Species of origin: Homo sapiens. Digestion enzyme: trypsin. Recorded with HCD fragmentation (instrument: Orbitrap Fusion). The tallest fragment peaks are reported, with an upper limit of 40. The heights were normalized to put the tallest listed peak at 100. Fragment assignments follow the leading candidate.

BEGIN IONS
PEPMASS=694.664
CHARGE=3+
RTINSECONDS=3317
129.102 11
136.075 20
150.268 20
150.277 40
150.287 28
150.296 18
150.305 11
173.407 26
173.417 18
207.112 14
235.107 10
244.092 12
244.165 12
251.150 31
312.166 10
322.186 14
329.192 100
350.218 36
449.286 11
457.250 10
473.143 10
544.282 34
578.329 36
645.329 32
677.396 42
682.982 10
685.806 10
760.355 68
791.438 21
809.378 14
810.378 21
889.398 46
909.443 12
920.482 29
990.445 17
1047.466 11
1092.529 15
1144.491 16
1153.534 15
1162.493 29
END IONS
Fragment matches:
m/z 329.19: y3 +PGR
m/z 457.25: y4 +Q
m/z 544.28: y5 +S
m/z 645.33: y6 +T
m/z 760.36: y7 +D
m/z 889.40: y8 +E
m/z 990.45: y9 +T
m/z 1047.47: y10 +G
m/z 1162.49: y11 +D
m/z 251.15: b2 +LH
m/z 350.22: b3 +V
m/z 449.29: b4 +V
m/z 578.33: b5 +E
m/z 677.40: b6 +V
m/z 791.44: b7 +N
m/z 920.48: b8 +E
m/z 1092.53: b10 +DG
m/z 312.17: y3-NH3
m/z 1144.49: y11-H2O
m/z 244.09: int NE
Candidate peptides:
#1 LHVVEVNEDGTEDTSQPGR (0.99)
Elemental formula: C85H136N26O35 | Matched intensity: 64% | Backbone bonds with an ion: 15 of 18 | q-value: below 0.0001 | Precursor neutral mass: 2080.970 Da | Order not fixed by the main ion series: L1-H2, P17-R19